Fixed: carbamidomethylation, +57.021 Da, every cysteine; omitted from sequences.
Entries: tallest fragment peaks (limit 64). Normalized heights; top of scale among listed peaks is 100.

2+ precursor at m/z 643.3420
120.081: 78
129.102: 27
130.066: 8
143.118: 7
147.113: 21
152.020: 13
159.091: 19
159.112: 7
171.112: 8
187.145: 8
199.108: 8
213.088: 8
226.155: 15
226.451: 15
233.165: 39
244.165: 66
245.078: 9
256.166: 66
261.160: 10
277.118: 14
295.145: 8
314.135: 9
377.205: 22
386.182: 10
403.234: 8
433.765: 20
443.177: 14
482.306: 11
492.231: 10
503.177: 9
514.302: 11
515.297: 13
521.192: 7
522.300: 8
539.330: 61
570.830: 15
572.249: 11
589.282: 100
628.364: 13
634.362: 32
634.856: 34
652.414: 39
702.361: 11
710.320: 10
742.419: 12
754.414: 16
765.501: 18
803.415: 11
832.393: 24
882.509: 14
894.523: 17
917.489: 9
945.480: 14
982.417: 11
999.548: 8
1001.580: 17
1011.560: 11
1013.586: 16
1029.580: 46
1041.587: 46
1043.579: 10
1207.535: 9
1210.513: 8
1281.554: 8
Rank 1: EDFEILGPLPR, probability 0.99
Theoretical neutral mass: 1284.6714 Da; Bond coverage: 5 of 10; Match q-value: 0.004
What each peak is:
m/z 120.08: imm. F
m/z 245.08: b2
m/z 482.31: y4
m/z 503.18: b4-H2O
m/z 521.19: b4
m/z 522.30: y5-NH3
m/z 539.33: y5
m/z 652.41: y6
m/z 765.50: y7

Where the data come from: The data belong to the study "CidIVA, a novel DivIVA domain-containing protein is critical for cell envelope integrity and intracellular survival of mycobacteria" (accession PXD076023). Proteins were digested with trypsin. Precursors were fragmented using HCD; instrument: orbitrap.